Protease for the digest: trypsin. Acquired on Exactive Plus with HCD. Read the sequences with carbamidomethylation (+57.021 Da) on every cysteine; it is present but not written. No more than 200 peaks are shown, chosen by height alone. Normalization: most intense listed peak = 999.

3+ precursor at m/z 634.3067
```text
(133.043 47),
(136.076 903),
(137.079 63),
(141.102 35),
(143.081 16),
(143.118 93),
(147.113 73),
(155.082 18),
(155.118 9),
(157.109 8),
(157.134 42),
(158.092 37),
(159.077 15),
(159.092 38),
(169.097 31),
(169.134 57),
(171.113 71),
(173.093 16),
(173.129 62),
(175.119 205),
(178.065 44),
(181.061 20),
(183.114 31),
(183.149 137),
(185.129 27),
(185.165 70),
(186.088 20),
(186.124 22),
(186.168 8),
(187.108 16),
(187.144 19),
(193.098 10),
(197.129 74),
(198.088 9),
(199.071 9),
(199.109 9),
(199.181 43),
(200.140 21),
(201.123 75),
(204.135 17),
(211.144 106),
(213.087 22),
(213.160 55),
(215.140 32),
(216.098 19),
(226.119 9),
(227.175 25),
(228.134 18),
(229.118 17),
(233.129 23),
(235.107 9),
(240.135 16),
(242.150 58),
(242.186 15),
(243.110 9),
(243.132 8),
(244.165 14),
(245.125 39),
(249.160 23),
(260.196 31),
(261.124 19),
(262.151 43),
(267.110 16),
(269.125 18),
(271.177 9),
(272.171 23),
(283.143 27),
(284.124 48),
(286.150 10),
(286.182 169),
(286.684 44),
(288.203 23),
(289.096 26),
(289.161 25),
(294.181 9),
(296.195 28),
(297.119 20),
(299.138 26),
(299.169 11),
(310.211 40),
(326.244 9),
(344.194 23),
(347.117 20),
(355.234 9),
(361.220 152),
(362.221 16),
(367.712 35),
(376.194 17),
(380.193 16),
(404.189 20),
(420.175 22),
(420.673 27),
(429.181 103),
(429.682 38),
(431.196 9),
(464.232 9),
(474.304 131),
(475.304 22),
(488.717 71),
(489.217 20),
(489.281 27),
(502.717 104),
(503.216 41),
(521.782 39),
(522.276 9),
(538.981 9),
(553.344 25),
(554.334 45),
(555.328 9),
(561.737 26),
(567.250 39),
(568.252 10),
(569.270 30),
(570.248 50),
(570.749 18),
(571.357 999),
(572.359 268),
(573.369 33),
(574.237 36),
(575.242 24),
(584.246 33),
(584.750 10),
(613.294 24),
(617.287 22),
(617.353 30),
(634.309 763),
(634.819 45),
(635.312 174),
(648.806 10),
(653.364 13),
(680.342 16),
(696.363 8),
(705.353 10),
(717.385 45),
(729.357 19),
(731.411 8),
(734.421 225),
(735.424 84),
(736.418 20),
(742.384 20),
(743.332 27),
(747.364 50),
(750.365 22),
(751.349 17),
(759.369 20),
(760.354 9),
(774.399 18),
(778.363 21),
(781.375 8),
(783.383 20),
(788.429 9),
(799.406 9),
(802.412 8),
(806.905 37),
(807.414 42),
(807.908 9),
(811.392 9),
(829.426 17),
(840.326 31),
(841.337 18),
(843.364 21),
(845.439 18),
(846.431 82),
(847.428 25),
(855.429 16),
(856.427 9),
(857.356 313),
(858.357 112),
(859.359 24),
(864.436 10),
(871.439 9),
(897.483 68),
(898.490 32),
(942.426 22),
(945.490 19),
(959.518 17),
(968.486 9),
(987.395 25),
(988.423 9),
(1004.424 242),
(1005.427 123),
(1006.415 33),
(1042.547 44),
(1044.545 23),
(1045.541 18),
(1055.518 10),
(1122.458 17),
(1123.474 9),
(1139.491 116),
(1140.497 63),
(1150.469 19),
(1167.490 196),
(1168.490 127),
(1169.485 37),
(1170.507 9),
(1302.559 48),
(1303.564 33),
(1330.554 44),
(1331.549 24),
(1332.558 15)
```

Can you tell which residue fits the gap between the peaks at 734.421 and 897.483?
The gap equals 163.062 and corresponds to tyrosine (Y), which has a residue mass of 163.063.

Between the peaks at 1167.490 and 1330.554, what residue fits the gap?
The match is tyrosine (Y): gap 163.064, residue mass 163.063.

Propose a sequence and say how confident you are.
- CQERPADFYYPIVSR	secure, 99%

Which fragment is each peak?
y1 (175.12) | y2 (262.15) | y3 (361.22) | y4 (474.30) | y5 (571.36) | y5^2 (286.18) | y6 (734.42) | y6^2 (367.71) | y7 (897.48) | y8 (1044.55) | y12^2 (742.38) | y13^2 (806.91) | b2 (289.10) | b4 (574.24) | b7 (857.36) | b7^2 (429.18) | b8 (1004.42) | b8^2 (502.72) | b9 (1167.49) | b9^2 (584.25) | b10 (1330.55) | y1-18 (157.11) | y1-17 (158.09) | y2-17 (245.13) | y3-17 (344.19) | y5-18 (553.34) | y5-17 (554.33) | y6-17 (717.39) | b7-17 (840.33) | b7-18^2 (420.18) | b7-17^2 (420.67) | b8-17 (987.40) | b9-17 (1150.47) | a1 (133.04) | a9 (1139.49) | a10 (1302.56) | p^3 (634.31) | PA-28 internal (141.10) | PA internal (169.10) | PI-28 internal (183.15) | IV-28 internal (185.17) | VS internal (187.11) | PI internal (211.14) | IV internal (213.16) | YP-28 internal (233.13) | YP internal (261.12) | PAD internal (284.12) | ER internal (286.15) | PIV internal (310.21) | immonium Y (136.08) | immonium Y iso1 (137.08) | IV-28 internal iso1 (186.17) | y5^2 iso1 (286.68) | y3 iso1 (362.22) | b7^2 iso1 (429.68) | y4 iso1 (475.30) | b8^2 iso1 (503.22) | y5 iso1 (572.36) | b4 iso1 (575.24) | b9^2 iso1 (584.75) | y6 iso1 (735.42) | y13^2 iso1 (807.41) | b7 iso1 (858.36) | b7 iso2 (859.36) | y7 iso1 (898.49) | b8 iso1 (1005.43) | y8 iso1 (1045.54) | a9 iso1 (1140.50) | b9 iso1 (1168.49) | b9 iso2 (1169.49) | a10 iso1 (1303.56) | b10 iso1 (1331.55) | b10 iso2 (1332.56)
Likely co-fragmented peptide: LLPVVIEESNR, charge 2, m/z 634.86; its peaks: b2 (227.18) | y2 (289.16) | y3 (376.19) | y6 (747.36) | y7 (846.43) | y9 (1042.55)